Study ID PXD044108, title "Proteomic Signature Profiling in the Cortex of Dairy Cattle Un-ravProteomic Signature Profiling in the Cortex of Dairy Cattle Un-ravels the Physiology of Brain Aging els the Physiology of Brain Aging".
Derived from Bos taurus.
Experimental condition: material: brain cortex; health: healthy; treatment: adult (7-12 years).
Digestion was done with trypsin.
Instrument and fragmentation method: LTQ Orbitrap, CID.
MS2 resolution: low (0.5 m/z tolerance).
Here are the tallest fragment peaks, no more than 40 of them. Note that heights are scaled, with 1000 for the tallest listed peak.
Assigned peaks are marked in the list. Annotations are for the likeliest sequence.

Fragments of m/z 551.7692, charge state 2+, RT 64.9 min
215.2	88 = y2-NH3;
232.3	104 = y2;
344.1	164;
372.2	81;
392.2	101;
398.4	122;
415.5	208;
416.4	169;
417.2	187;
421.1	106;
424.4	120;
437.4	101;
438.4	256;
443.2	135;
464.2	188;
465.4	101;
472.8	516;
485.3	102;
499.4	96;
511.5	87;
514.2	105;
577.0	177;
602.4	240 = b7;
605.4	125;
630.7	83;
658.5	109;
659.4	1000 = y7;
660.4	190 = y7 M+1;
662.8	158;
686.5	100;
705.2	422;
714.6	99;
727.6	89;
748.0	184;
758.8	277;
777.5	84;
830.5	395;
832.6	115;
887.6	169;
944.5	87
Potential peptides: {"LGAMAASGDPGR": "50%"}
Measured neutral mass: 1101.524 Da